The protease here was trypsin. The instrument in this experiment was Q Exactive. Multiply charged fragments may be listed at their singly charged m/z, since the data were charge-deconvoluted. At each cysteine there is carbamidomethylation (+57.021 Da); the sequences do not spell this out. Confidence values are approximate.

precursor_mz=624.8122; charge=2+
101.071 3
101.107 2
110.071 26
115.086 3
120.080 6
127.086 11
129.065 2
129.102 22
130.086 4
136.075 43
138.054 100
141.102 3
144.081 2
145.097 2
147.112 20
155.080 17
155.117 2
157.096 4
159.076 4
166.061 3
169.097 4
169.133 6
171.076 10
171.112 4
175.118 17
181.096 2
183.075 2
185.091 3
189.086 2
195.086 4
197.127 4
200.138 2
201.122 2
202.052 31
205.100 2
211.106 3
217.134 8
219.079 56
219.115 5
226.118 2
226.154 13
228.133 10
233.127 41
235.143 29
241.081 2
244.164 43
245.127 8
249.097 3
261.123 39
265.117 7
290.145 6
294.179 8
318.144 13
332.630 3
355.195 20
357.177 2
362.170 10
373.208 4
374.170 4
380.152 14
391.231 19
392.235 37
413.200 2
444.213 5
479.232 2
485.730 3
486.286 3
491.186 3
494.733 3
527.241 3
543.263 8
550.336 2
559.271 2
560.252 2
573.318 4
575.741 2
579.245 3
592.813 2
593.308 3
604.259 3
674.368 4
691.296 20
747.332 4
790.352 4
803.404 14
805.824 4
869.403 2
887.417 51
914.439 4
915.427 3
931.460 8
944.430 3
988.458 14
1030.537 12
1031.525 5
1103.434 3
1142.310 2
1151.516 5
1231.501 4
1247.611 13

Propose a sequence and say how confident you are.
* AM(ox)VQETSIEPK 99%

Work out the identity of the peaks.
101.071 Q immonium, 101.107 K immonium, 129.102 y1-H2O, 130.086 y1-NH3, 147.112 y1, 155.080 b2-CH4SO, 219.079 b2, 226.154 y2-H2O, 244.164 y2, 318.144 b3, 355.195 y3-H2O, 357.177 int(VQE), 373.208 y3, 486.286 y4, 573.318 y5, 674.368 y6, 803.404 y7, 914.439 y8-NH3, 931.460 y8, 1030.537 y9